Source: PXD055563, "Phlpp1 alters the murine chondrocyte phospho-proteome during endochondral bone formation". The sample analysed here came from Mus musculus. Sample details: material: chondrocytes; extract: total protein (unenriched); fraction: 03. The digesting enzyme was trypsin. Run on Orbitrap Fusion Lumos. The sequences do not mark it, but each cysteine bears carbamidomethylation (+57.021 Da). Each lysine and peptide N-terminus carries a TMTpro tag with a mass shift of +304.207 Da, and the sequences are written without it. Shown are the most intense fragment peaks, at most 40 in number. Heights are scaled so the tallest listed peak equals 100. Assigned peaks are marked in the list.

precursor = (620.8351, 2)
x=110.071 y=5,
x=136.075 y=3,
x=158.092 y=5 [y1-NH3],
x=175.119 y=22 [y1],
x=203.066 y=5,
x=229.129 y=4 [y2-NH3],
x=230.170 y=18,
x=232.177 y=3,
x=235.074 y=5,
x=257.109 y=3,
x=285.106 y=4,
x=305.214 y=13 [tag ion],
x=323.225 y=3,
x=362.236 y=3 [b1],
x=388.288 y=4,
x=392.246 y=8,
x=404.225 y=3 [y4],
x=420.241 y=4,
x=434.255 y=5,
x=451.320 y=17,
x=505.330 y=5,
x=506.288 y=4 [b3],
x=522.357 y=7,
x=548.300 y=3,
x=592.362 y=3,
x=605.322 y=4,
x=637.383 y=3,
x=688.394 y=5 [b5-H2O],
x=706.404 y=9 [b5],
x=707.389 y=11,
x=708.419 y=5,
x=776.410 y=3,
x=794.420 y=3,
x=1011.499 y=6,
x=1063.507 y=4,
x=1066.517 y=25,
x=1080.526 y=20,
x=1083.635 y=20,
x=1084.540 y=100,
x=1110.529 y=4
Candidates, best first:
#1 GSGLSMSAAR (0.90)
Mods: only the fixed ones
Calculated mass: 1239.6566 Da
Precursor error: -0.8 ppm
Share of listed intensity explained: 18%
Bonds covered: 5 of 9
Protein match: Nuclear receptor corepressor 2 (Ncor2, Q9WU42)
Protein positions: 358-367
Taxon: Mus musculus
Stretches of unproven order: S2-G3, L4-S5, S7-A9